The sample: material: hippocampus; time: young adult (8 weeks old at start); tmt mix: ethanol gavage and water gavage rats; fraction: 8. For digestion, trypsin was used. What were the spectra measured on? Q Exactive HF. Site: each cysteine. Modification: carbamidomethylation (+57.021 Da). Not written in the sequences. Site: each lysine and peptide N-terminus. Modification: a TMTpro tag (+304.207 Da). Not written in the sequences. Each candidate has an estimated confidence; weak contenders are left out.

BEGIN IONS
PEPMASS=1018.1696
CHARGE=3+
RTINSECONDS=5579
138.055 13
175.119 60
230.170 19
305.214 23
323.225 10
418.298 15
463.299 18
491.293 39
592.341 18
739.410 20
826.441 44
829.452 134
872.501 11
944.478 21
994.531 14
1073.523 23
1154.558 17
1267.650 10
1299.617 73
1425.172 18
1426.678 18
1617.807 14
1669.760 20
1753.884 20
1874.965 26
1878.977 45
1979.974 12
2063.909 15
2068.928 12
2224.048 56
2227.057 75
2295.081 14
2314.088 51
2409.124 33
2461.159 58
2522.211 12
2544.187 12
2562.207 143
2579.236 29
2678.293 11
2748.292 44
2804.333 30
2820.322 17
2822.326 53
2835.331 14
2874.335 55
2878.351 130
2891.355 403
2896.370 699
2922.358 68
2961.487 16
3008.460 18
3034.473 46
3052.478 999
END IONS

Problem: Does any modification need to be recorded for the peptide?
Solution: Nope.

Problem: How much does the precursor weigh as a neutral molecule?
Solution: 3051.487 Da [(m/z − 1.00728) × 3].

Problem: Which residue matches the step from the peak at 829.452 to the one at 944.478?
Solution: The difference is 115.026, which corresponds to aspartate (D), residue mass 115.027.

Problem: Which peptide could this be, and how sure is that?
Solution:
  WTFSPACLVACRPEEDANLGVAER (confidence 0.99)

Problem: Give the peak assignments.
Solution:
175.119  y1
305.214  tag ion
463.299  a1
491.293  b1
592.341  b2
739.410  b3
826.441  b4
829.452  y8
944.478  y9
994.531  b6
1073.523  y10
1154.558  b7
1267.650  b8
1299.617  y12
1669.760  y15-NH3
1753.884  b12
1979.974  b14
2224.048  b16
2227.057  y20
2295.081  b17
2314.088  y21
2409.124  b18
2461.159  y22
2522.211  b19
2544.187  y23-H2O
2562.207  y23
2579.236  b20
2678.293  b21
3052.478  p